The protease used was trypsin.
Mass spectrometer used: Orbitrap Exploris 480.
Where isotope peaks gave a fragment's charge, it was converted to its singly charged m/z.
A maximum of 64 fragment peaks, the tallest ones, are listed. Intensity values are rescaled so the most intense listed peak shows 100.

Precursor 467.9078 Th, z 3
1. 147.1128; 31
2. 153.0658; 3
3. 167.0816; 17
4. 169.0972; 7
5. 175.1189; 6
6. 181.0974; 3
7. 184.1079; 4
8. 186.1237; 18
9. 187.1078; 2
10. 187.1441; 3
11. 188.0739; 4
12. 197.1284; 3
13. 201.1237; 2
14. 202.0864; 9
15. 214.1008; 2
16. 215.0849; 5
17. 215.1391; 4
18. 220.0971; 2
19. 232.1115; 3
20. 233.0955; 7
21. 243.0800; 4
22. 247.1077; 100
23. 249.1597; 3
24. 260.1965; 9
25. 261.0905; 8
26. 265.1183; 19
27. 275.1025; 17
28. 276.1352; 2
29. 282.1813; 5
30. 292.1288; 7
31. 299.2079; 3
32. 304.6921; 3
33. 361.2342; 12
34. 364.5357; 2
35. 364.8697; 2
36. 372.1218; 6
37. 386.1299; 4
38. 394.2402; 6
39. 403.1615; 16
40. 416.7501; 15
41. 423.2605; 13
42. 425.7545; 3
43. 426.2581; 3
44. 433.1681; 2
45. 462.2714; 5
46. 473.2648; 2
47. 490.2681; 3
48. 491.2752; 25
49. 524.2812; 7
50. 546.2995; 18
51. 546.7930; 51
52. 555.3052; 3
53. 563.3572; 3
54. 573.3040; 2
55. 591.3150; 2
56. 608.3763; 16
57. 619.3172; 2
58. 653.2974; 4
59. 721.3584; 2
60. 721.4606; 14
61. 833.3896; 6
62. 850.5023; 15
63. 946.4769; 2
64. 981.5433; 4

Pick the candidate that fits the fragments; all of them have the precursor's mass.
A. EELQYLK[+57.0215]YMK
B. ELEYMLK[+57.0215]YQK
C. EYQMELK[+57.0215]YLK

C fits best. Count of matched b and y ions: 1 for A, 1 for B and 12 for C.

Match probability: 0.90
Peak annotations:
y1	147.1128
internal-ME-CO	233.0955
internal-ME-H2O	243.0800
y2	260.1965
internal-ME	261.0905
a2	265.1183
b2-H2O	275.1025
internal-YQ	292.1288
internal-LK[+57.0215]	299.2079
y4²⁺	304.6921
y5²⁺	361.2342
b3-H2O	403.1615
y6-H2O²⁺	416.7501
y3	423.2605
y6²⁺	425.7545
y6²⁺+i	426.2581
internal-LK[+57.0215]Y	462.2714
y7²⁺	491.2752
y8-H2O²⁺	546.2995
y8-NH3²⁺	546.7930
y8²⁺	555.3052
internal-ELK[+57.0215]Y	591.3150
y4	608.3763
y5	721.4606
y6	850.5023
y7	981.5433